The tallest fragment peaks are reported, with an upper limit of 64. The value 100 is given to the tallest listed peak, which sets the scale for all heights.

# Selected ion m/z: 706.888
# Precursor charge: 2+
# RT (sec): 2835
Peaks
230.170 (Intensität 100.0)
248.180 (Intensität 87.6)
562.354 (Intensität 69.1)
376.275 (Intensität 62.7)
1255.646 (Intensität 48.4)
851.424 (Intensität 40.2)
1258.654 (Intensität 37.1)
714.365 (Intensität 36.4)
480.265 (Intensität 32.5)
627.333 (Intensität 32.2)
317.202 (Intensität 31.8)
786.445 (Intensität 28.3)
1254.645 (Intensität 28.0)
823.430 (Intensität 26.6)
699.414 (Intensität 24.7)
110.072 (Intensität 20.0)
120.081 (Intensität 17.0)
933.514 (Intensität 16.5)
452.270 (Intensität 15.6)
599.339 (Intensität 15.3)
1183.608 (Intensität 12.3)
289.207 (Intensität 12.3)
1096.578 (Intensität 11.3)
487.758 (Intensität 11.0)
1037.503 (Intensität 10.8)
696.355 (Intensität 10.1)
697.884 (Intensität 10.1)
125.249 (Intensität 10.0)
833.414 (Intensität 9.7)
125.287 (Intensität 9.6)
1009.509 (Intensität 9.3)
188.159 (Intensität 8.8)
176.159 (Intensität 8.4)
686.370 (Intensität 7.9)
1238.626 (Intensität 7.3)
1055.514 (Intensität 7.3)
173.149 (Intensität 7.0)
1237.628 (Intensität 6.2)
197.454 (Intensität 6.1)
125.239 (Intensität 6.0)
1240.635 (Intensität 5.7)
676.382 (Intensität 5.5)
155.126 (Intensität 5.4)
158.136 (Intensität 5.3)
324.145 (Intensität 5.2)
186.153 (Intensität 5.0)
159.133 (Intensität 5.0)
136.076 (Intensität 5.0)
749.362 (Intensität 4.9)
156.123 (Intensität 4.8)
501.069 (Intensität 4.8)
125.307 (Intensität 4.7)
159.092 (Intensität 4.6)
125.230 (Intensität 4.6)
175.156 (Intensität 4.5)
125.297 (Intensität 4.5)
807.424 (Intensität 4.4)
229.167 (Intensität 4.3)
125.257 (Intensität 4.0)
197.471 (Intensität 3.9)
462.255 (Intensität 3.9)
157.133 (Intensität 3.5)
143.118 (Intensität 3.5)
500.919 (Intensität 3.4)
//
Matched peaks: 110.072 (immonium H), 120.081 (immonium F), 136.076 (immonium Y), 159.092 (immonium W), 230.170 (intact tag), 289.207 (a1+), 317.202 (b1+), 324.145 (int(HW)), 376.275 (y1+), 452.270 (a2+), 462.255 (b2-H2O+), 480.265 (b2+), 562.354 (y2+), 599.339 (a3+), 627.333 (b3+), 686.370 (a4+), 696.355 (b4-H2O+), 697.884 (precursor-H2O++), 699.414 (y3+), 714.365 (b4+), 786.445 (y4+), 823.430 (a5+), 833.414 (b5-H2O+), 851.424 (b5+), 933.514 (y5+), 1009.509 (a6+), 1037.503 (b6+), 1096.578 (y6+)
ID: [+229.1629]-SYFSHWK[+229.1629] (confidence 0.99)
Calculated monoisotopic mass: 1411.7654 Da
Intensity explained: 63%
Backbone bonds with an ion: 6 of 6

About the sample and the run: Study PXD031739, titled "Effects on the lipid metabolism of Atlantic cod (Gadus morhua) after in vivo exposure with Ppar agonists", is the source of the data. Sampled organism(s): Gadus morhua. The proteins had been digested by trypsin. Instrument used: Q Exactive. Fragmentation used: HCD.